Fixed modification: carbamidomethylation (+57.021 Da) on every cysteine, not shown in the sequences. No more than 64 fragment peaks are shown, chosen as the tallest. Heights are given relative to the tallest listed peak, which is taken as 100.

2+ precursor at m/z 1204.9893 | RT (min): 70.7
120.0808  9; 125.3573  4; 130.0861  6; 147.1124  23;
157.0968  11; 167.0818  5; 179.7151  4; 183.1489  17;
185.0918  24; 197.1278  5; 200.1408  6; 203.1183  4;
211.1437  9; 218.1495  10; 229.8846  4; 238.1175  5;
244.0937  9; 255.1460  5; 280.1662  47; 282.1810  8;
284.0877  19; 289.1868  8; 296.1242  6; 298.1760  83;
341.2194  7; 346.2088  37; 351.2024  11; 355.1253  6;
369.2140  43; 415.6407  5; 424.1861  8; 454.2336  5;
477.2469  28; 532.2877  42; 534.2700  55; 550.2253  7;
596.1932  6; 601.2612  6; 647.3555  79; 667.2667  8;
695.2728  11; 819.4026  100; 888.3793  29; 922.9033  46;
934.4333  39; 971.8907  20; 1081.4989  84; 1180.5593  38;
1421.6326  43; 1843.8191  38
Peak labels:
147.1124	y1
218.1495	y2
289.1868	y3
346.2088	y4
477.2469	y5
534.2700	y6
647.3555	y7
819.4026	y9
934.4333	y10
1081.4989	y11
1180.5593	y12
185.0918	b2
298.1760	b3
369.2140	b4
130.0861	y1-NH3
200.1408	y2-H2O
1421.6326	y15-H3PO4
971.8907	y20-H3PO4++
167.0818	b2-H2O
280.1662	b3-H2O
351.2024	b4-H2O
157.0968	a2
341.2194	a4
183.1489	internal PL-CO
211.1437	internal PL
282.1810	internal PLA
120.0808	immonium F
Suggested sequence: SPLAPS(ph)EGAGS(ph)DVFDGDLGMGAAK - 99%
Mods: phosphorylation on S6 and phosphorylation on S11
Calculated monoisotopic mass: 2407.9644 Da
Error: -0.2 ppm
Explained intensity: 75%
Protein match: Receptor tyrosine-protein kinase erbB-2 (ERBB2, P04626)
Residues: 1073-1096
Protein's organism: Homo sapiens
Precursor neutral mass: 2407.964 Da

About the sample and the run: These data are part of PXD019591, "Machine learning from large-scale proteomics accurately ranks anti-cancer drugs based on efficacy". The sample was taken from Homo sapiens. Conditions of this sample: material: cancer cell line. Cleavage enzyme: trypsin. Acquisition instrument: Q Exactive Plus.